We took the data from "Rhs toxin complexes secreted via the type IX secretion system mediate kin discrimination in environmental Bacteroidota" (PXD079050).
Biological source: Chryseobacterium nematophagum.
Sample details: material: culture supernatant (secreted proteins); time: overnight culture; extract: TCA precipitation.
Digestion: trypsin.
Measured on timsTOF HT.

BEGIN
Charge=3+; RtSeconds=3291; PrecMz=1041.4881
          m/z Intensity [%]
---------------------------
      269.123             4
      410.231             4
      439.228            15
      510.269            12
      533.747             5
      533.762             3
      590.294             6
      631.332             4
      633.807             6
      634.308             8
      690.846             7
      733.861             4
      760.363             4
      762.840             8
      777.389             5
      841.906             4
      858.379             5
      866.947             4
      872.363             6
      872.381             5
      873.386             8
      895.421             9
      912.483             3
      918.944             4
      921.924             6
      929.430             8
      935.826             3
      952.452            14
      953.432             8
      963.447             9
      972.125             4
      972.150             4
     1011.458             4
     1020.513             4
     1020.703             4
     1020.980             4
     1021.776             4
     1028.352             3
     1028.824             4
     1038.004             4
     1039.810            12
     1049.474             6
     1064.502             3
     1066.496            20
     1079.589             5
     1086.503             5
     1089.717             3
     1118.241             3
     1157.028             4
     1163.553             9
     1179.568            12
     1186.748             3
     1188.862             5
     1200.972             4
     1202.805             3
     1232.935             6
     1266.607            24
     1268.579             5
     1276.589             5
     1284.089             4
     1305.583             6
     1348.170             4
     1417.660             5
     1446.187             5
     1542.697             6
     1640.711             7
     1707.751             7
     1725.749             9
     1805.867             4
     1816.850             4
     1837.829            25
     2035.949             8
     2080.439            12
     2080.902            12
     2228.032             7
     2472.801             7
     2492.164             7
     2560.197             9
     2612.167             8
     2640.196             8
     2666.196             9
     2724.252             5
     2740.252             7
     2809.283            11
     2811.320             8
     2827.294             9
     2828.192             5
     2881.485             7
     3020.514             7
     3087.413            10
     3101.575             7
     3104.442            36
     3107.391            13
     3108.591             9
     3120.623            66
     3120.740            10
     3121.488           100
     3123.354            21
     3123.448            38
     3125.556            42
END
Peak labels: 439.228 = y(3) +TYR, 510.269 = y(4) +A, 895.421 = y(8), 952.452 = y(9) +G, 1066.496 = y(10) +N, 533.747 = y(10)^2, 1179.568 = y(11) +L, 590.294 = y(11)^2, 1266.607 = y(12) +S, 633.807 = y(12)^2, 733.861 = y(14)^2 +SI, 2640.196 = y(24), 269.123 = b(3) +NGP, 777.389 = b(7), 1542.697 = b(14), 2228.032 = b(21), 1049.474 = y(10)-NH3, 2724.252 = y(25)-NH3, 760.363 = b(7)-NH3, 1725.749 = b(16)-H2O, 2666.196 = b(26)-H2O, 634.308 = y(12)^2+i
Best candidate: NGPLTFFNDGTNYTNSISLNGGNDVATYR
How sure: very likely
Modified residues: none
Calculated monoisotopic mass: 3121.4377 Da
Mass error: +1.5 ppm
Intensity explained: 21%
Cleavages seen: 12 of 28
Protein: SusC/RagA family TonB-linked outer membrane protein (D1632_16910, A0A3M7L7P7)
Position in protein: 277-305
Measured neutral mass: 3121.442 Da
Order not fixed by the main ion series: N1-P3, L4-T5, N8-T14, S16-I17, G22-V25, T27-R29